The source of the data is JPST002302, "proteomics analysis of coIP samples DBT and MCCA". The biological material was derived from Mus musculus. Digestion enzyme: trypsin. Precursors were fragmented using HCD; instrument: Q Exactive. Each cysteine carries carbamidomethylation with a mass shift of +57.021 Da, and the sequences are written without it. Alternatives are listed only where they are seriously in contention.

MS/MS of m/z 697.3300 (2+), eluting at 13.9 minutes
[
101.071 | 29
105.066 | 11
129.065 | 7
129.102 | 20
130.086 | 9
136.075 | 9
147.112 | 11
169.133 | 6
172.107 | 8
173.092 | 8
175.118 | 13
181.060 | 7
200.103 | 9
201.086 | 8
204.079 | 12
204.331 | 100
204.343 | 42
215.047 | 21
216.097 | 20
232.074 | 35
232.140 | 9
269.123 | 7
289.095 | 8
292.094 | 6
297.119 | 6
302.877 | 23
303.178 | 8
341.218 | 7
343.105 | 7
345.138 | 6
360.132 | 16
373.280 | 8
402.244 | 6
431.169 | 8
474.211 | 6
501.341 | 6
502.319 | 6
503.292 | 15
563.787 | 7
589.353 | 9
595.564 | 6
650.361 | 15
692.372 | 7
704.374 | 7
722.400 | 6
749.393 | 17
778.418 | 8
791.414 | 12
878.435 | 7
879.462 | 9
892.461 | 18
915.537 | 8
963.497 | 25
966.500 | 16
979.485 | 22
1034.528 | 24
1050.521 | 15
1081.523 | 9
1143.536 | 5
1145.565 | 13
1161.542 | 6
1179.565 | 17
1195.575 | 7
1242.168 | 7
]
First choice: ACQAATSDSELLK
Certainty: 99%
Formula: C56H96N16O23S | Mass error: -7.2 ppm | Bonds covered: 10 of 12 | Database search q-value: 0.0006
Annotated peaks: 101.071 immonium Q, 129.102 y(1)-18, 130.086 y(1)-17, 147.112 y(1), 204.079 a(2), 232.074 b(2), 343.105 b(3)-17, 360.132 b(3), 373.280 y(3), 431.169 b(4), 502.319 y(4), 589.353 y(5), 704.374 y(6), 791.414 y(7), 892.461 y(8), 963.497 y(9), 1034.528 y(10), 1145.565 y(11)-17
Probable second peptide in the scan: GAANDSTQFTVAGR, charge 2, m/z 697.83; its peaks: 129.065 b(2), 175.118 y(1), 200.103 b(3), 232.140 y(2), 303.178 y(3), 402.244 y(4), 503.292 y(5), 650.361 y(6), 778.418 y(7), 879.462 y(8), 966.500 y(9), 1081.523 y(10)